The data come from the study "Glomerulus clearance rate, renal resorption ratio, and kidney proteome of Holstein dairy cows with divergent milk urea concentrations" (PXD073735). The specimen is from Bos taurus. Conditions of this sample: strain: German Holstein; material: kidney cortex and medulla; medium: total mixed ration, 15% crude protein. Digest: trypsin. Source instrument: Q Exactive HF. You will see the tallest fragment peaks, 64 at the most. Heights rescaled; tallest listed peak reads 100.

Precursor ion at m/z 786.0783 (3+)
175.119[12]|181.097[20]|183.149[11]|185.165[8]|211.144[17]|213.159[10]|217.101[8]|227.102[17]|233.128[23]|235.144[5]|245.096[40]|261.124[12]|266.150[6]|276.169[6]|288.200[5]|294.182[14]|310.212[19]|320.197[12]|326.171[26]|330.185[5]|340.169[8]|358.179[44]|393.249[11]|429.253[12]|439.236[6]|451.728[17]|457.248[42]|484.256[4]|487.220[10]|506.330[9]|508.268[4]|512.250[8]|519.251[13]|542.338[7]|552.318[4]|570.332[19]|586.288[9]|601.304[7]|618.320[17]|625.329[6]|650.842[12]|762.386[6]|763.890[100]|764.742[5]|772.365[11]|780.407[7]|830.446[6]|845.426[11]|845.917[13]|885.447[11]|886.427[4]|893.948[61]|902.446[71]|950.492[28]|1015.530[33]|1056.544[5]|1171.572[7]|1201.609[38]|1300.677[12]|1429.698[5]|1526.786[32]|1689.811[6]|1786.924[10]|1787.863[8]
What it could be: {"M[Oxidation]PLVIPYPEVWIHFVTNER": "very strong, 99%"}
Modified residues: oxidation on M1 | Elemental formula: C112H166N26O28S | Precursor mass error: +1.9 ppm | Bonds covered: 13 of 18 | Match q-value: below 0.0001 | Source protein: Cubilin (CUBN, F1MKV7) | Protein positions: 2653-2671 | Taxon: Bos taurus | Neutral mass: 2355.213 Da | Stretches of unproven order: M1-P2, P8-E9, H13-F14, T16-E18
Fragment annotation:
y1	175.119
b2-64	181.097
internal PL-28	183.149
internal LV-28	185.165
internal PL	211.144
internal LV	213.159
a2	217.101
internal PE	227.102
internal PY-28	233.128
b2	245.096
internal PY	261.124
b3-64	294.182
internal PLV	310.212
internal PEV	326.171
a3	330.185
b3-18	340.169
b3	358.179
b4-64	393.249
a4	429.253
b4-18	439.236
y7^2	451.728
b4	457.248
internal PYPE	487.220
b5-64	506.330
y8^2	508.268
internal PEVW	512.250
y4	519.251
a5	542.338
b5-18	552.318
b5	570.332
internal PYPEV	586.288
y9^2	601.304
y5	618.320
internal PEVWI	625.329
y10^2	650.842
y12^2	763.890
parent-64^3	764.742
internal PYPEVW	772.365
parent-17^3	780.407
b7	830.446
y13^2	845.426
y14^2	893.948
y7	902.446
y15^2	950.492
y8	1015.530
b9	1056.544
y9	1201.609
y10	1300.677
y12	1526.786